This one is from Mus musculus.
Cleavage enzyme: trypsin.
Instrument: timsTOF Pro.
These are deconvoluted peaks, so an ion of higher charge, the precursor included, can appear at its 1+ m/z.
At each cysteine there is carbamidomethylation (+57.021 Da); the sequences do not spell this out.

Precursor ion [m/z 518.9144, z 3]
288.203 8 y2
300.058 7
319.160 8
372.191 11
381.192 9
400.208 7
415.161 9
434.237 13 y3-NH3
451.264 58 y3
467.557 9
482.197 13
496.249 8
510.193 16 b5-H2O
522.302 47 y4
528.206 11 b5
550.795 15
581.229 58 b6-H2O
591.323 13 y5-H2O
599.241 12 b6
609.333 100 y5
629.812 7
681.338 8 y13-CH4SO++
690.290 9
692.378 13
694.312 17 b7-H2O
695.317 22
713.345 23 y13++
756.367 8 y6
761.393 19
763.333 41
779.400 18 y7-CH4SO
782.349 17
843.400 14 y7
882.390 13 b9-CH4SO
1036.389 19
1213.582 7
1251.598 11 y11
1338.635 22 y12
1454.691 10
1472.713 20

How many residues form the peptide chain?
The peptide is 14 residues long.

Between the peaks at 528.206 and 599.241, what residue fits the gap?
Peak-to-peak difference 71.035; matches alanine (A), residue mass 71.037.

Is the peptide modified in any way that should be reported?
Yes; oxidation on M9.

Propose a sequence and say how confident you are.
ESSSHAISM(ox)SAYLR [99%]

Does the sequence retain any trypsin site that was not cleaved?
No.

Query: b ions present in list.
b5 and b6.

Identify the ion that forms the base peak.
m/z 609.333 represents y5, namely the last 5 residues (SAYLR), charge 1+.